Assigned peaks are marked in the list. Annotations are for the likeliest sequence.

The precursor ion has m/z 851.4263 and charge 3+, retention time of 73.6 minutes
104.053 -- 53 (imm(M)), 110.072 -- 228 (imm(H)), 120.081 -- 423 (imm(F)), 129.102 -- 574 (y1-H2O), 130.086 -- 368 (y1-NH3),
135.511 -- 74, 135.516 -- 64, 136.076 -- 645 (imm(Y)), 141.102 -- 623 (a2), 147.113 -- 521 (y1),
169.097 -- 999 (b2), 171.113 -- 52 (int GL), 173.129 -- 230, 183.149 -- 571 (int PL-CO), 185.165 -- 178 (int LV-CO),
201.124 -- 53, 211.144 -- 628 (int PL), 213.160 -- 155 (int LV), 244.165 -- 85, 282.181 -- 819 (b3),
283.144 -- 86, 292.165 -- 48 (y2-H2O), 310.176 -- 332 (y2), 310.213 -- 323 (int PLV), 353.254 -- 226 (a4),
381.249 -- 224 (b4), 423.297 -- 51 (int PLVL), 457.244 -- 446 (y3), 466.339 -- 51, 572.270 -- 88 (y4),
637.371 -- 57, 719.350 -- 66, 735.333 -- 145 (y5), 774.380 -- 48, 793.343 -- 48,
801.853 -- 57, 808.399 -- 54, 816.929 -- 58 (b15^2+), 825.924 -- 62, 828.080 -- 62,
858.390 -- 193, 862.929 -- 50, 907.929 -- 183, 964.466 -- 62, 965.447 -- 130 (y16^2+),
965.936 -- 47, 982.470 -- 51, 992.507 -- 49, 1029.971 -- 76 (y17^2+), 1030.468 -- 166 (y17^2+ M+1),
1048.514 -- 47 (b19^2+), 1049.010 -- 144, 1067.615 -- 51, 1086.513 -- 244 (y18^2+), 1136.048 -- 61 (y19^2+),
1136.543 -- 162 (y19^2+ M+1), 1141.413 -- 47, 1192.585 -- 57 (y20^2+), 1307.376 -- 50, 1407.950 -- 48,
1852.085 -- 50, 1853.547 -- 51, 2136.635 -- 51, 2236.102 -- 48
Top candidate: APLVLEQGLRGTHMENAYDFYK
Est. probability: 99%
Molecular formula: C115H174N30O34S
Calculated mass: 2551.2529 Da
Precursor error: +1.6 ppm
Bond coverage: 11 of 21
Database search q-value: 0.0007
From protein: Hydroxymethylglutaryl-CoA synthase, mitochondrial (Hmgcs2, P54869)
Residues: 222-243
Species: Mus musculus
Observed mass: 2551.257 Da
Stretches of unproven order: A1-P2, Q7-E15, N16-A17

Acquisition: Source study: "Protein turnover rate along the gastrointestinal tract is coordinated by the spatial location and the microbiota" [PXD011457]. The sample under study is from Mus musculus. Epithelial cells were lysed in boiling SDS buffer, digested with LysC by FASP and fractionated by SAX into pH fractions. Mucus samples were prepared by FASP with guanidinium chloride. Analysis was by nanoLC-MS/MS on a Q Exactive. Sample conditions: fraction: SAX fraction pH 3. Fragmentation was done with HCD.